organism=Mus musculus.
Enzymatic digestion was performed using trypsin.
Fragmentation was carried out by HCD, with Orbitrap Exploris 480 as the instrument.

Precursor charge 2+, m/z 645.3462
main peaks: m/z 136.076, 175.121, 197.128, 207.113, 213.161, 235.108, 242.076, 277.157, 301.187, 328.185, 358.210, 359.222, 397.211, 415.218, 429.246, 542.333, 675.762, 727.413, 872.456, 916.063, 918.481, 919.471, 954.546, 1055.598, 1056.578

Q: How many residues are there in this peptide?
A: 14 residues in total.

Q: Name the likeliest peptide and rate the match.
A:
#1 SFTGGLGQLAGPGK, 99%

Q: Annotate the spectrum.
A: 207.113: a2, 235.108: b2, 301.187: y3, 358.210: y4, 429.246: y5, 542.333: y6, 727.413: y8, 954.546: y11, 1055.598: y12

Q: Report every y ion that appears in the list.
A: y3, y4, y5, y6, y8, y11 and y12.